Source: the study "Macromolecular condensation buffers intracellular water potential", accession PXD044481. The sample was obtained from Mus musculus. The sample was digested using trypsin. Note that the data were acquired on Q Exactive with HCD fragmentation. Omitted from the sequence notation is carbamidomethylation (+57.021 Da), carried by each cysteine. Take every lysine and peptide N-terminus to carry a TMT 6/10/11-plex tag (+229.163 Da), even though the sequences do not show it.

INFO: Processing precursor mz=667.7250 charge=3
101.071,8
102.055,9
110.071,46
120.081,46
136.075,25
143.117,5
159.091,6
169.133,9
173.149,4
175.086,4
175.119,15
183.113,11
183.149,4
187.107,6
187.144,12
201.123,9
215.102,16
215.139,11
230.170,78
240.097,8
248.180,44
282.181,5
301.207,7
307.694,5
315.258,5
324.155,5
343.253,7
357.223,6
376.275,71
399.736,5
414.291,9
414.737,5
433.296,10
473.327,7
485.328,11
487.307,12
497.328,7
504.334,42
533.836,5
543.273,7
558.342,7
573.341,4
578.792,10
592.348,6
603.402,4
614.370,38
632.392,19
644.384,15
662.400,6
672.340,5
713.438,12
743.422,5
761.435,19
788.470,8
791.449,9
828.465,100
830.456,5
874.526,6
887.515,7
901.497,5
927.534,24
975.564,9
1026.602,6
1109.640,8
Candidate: ALAEVDVVTLEQQK
Confidence: 0.99
PTMs: only the fixed ones | Monoisotopic mass: 2000.1560 Da | Mass error: -1.4 ppm | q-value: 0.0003 | From protein: WD repeat-containing protein 46 (Wdr46, Q9Z0H1) | Location: 519-532 | Species: Mus musculus | Precursor neutral mass: 2000.153 Da | Order not fixed by the main ion series: none
Peak assignments: y1 +K (376.275) | y2 +Q (504.334) | y3 +Q (632.392) | y4 +E (761.435) | y5 +L (874.526) | y6 +T (975.564) | b1 +A (301.207) | b2 +L (414.291) | b3 +A (485.328) | b4 +E (614.370) | b5 +V (713.438) | b6 +D (828.465) | b7 +V (927.534) | b8 +V (1026.602) | y2-NH3 (487.307) | y4-H2O (743.422) | b9-H2O (1109.640) | VT-H2O internal (183.113) | VD-CO internal (187.107) | TL-CO internal (187.144) | VT internal (201.123) | VD internal (215.102) | TL internal (215.139) | Imm-Q (101.071) | Imm-E (102.055) | whole tag (230.170)